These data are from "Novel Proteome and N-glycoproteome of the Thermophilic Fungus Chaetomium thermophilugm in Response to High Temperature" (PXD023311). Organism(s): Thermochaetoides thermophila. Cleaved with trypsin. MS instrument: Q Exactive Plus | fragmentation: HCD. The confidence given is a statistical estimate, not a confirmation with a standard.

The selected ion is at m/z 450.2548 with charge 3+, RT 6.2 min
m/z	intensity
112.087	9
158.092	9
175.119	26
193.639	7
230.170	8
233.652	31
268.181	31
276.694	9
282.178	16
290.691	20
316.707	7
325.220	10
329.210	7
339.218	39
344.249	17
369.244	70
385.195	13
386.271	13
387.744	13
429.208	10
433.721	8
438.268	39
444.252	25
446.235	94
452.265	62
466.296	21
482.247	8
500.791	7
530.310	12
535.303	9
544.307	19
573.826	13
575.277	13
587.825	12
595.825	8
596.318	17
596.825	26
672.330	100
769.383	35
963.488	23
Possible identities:
- (tmt)-RPPPPEPSSR (0.99)
Formula: C56[13C]4H98N17[15N]O17
Error: -2.7 ppm
Bond coverage: 9 of 9
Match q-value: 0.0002
Protein: THO complex subunit 2 (CTHT_0037990, G0S891)
Organism: Chaetomium thermophilum
Precursor neutral mass: 1347.743 Da
Peak labels: y1 175.119; y4 446.235; y5 575.277; y6 672.330; y7 769.383; y7^2 385.195; y8^2 433.721; y9 963.488; y9^2 482.247; b1 386.271; b1^2 193.639; b3^2 290.691; b4^2 339.218; b5^2 387.744; b6^2 452.265; b7^2 500.791; b8^2 544.307; b9^2 587.825; y1-NH3 158.092; y4-NH3 429.208; b2-NH3 466.296; b2-NH3^2 233.652; b3-NH3^2 282.178; b8-H2O^2 535.303; precursor-H2O^3 444.252; imm. R-NH3 112.087; cleaved tag 230.170